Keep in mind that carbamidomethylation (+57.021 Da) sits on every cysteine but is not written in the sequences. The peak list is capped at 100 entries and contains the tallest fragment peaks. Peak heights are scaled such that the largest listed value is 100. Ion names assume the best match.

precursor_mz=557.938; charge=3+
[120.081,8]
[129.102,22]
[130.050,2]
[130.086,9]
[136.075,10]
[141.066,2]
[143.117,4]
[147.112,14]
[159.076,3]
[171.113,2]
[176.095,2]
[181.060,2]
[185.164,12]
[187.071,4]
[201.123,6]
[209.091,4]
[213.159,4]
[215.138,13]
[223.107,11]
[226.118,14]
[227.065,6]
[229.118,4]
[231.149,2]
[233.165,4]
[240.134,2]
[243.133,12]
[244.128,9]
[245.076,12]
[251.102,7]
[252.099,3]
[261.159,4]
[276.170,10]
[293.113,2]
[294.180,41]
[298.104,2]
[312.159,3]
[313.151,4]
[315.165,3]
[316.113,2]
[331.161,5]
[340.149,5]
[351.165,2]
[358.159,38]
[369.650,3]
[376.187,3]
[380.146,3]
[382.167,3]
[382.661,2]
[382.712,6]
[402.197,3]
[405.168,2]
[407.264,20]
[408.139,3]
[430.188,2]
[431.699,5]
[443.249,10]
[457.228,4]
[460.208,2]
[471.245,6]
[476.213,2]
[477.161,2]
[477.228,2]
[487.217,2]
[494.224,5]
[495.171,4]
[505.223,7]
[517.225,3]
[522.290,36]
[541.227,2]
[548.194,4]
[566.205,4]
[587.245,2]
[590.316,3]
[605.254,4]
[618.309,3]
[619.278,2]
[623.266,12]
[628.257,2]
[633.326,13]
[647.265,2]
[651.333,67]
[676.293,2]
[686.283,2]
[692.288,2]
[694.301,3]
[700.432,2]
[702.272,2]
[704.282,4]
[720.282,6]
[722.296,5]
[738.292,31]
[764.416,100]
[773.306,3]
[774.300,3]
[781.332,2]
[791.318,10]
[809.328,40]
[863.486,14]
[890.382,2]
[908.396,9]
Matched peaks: 147.112 [y1 +K] | 294.180 [y2 +F] | 407.264 [y3 +I] | 522.290 [y4 +D] | 651.333 [y5 +E] | 764.416 [y6 +L] | 382.712 [y6++] | 863.486 [y7 +V] | 244.128 [b2 +DK] | 331.161 [b3 +S] | 494.224 [b4 +Y] | 623.266 [b5 +Q(+0.98)] | 738.292 [b6 +D] | 369.650 [b6++] | 809.328 [b7 +A] | 405.168 [b7++] | 908.396 [b8 +V] | 129.102 [y1-H2O] | 130.086 [y1-NH3] | 276.170 [y2-H2O] | 633.326 [y5-H2O] | 226.118 [b2-H2O] | 313.151 [b3-H2O] | 476.213 [b4-H2O] | 605.254 [b5-H2O] | 720.282 [b6-H2O] | 791.318 [b7-H2O] | 890.382 [b8-H2O] | 781.332 [a7] | 143.117 [internal AV-CO] | 159.076 [internal DA-CO] | 171.113 [internal AV] | 185.164 [internal VL-CO] | 187.071 [internal DA] | 201.123 [internal DI-CO] | 213.159 [internal VL] | 215.138 [internal LE-CO] | 223.107 [internal SY-CO] | 229.118 [internal DI] | 233.165 [internal IF-CO] | 243.133 [internal LE] | 245.076 [internal Q(+0.98)D] | 251.102 [internal SY] | 261.159 [internal IF] | 293.113 [internal YQ(+0.98)] | 316.113 [internal Q(+0.98)DA] | 340.149 [internal LED-H2O] | 358.159 [internal LED] | 376.187 [internal DIF] | 380.146 [internal SYQ(+0.98)] | 408.139 [internal YQ(+0.98)D] | 457.228 [internal VLED] | 471.245 [internal LEDI] | 495.171 [internal SYQ(+0.98)D] | 120.081 [imm(F)] | 136.075 [imm(Y)]
Best hit: DKSYQ(+0.98)DAVLEDIFK (prob. 99%)
Mods: deamidation on Q5
Bonds covered: 12 of 13
Taxon: Homo sapiens

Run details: The sample was sourced from Homo sapiens. Cleavage enzyme: trypsin. The experiment used HCD for fragmentation.